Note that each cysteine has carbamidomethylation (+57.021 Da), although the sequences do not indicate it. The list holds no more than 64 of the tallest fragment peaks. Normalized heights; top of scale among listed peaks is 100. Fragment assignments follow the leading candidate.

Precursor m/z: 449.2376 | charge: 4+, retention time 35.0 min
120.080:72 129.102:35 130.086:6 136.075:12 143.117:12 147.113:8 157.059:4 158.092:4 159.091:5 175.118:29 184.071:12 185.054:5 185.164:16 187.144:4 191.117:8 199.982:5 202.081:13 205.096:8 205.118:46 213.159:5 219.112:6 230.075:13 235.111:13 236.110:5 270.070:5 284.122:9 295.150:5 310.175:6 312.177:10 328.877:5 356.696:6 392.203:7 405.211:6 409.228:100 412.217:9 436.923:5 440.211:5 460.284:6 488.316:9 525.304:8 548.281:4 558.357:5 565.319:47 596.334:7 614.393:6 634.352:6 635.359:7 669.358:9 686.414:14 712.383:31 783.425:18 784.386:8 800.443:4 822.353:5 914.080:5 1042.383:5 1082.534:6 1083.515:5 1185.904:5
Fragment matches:
mz,ion
175.118,y1
312.177,y2
409.228,y3
205.118,y3++
565.319,y5
712.383,y6
356.696,y6++
783.425,y7
230.075,b2
1082.534,b11
158.092,y1-NH3
295.150,y2-NH3
392.203,y3-NH3
270.070,b3-NH3
202.081,a2
191.117,internal AF-CO
205.096,internal FG
219.112,internal AF
284.122,internal PGE
412.217,internal KPGE
120.080,Imm-F
Best candidate: NDGSIKPGEIAFGVPHR (90%)
Modified residues: none
Monoisotopic mass: 1792.9220 Da
Bond coverage: 7 of 16
Precursor neutral mass: 1792.921 Da
Order not fixed by the main ion series: N1-D2, G3-I10, G13-V14

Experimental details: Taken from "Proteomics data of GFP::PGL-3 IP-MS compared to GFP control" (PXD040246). This one is from Caenorhabditis elegans. The sample: material: embryos; treatment: heat stress (26 °C); extract: GFP-Trap immunoprecipitation. The peptides come from proteins digested with trypsin. Recorded with HCD fragmentation (instrument: Orbitrap Exploris 480).